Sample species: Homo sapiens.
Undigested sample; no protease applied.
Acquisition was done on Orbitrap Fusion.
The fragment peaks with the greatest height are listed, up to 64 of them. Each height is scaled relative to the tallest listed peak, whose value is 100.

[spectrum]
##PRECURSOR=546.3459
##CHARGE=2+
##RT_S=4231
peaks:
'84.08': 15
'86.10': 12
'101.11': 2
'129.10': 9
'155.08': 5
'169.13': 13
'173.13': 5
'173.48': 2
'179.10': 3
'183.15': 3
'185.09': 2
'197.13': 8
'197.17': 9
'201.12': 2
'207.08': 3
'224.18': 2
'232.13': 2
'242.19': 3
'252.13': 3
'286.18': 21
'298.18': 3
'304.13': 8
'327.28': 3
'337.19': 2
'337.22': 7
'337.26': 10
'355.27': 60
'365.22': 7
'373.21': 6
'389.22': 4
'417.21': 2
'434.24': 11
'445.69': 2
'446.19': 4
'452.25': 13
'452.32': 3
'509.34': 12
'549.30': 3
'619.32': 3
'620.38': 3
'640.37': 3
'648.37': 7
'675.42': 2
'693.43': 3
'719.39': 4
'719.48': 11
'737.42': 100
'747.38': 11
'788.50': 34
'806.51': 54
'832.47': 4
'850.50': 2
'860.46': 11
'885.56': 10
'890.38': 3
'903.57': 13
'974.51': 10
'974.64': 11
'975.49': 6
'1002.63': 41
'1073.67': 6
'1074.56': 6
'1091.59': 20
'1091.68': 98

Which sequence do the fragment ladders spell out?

For the precursor at m/z 546.3459 in charge state 2+, the neutral mass is 1090.677 Da.

y-ion series, C-terminus onward, starting at 19.018 (water plus a proton):
y 286.18: +267.16 = unidentified residues
y 373.21: +87.03 = S
y 640.37: +267.16 = unidentified residues
y 737.42: +97.05 = P
y 850.50: +113.08 = L/I
Last y -> MH+ (whole peptide): 241.18 = a gap that may be K + L/I (this step gives no order)

From a start of one proton (1.007), the b ions read from the N-terminal end:
b2 242.19: +241.18 = a gap that may be K + L/I (this step gives no order)
b3 355.27: +113.08 = L/I
b4 452.32: +97.05 = P
b5 509.34: +57.02 = G
b7 719.48: +210.14 = a gap that may be L/I + P (this step gives no order)
b8 806.51: +87.03 = S
b9 903.57: +97.06 = P
b10 1002.63: +99.06 = V
Gap between the last b ion and the whole peptide (MH+, less water): 71.04 = A

Sequence with mass gaps: {241.18}LPG{210.14}SPVA. I and L are not distinguished.

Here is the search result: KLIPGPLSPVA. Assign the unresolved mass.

241.18: KL, 241.179 by calculation
210.14: PL, 210.137 by calculation
The peptide's calculated mass is 1090.675 Da.

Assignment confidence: 0.99
Annotation:
* 84.08 = imm K-17
* 86.10 = imm L/I
* 101.11 = a1
* 155.08 = int(PG)
* 169.13 = int(PV-28)
* 173.13 = int(LS-28)
* 185.09 = int(SP)
* 197.13 = int(PV)
* 201.12 = int(LS)
* 224.18 = b2-18
* 242.19 = b2
* 252.13 = int(PGP)
* 286.18 = y3
* 298.18 = int(PLS)
* 327.28 = a3
* 337.26 = b3-18
* 355.27 = b3
* 365.22 = int(IPGP)
* 373.21 = y4
* 452.25 = int(PGPLS)
* 452.32 = b4
* 509.34 = b5
* 549.30 = int(PGPLSP)
* 640.37 = y7
* 719.48 = b7
* 737.42 = y8
* 788.50 = b8-18
* 806.51 = b8
* 850.50 = y9
* 885.56 = b9-18
* 903.57 = b9
* 974.64 = a10
* 1002.63 = b10
* 1091.68 = precursor